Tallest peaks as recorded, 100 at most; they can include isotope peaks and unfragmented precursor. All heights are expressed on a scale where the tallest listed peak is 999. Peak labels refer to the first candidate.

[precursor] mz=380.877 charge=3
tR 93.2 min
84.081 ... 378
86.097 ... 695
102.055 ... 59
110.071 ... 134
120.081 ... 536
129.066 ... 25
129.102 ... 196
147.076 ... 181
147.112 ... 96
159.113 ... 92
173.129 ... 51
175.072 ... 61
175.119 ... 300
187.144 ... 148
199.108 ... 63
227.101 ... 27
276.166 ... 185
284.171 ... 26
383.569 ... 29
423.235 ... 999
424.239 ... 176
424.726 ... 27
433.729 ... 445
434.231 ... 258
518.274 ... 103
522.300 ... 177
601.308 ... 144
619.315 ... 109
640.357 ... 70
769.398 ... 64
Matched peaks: 175.119 y1, 276.166 y2, 423.235 y3, 522.300 y4, 518.274 b5, 619.315 b6, 433.729 y8-H2O++, 120.081 b2-H2O++, 601.308 b6-H2O, 424.726 b8-NH3++, 84.081 Imm-K-NH3, 424.239 y3 isotope, 434.231 y8-H2O++ isotope
Proposed sequence: KQGGFTVFTR (confident)
Modifications: none; Monoisotopic mass: 1139.6087 Da; Backbone bonds with an ion: 5 of 9; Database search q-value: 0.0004; From protein: Lipoprotein (PP_5648, A0A140FWK0); Location: 68-77; Measured neutral mass: 1139.609 Da; Stretches of unproven order: K1-F5

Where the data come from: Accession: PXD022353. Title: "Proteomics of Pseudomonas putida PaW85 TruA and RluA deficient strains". The material is from Pseudomonas putida KT2440. The protease here was trypsin. The mass spectrometer was LTQ Orbitrap XL.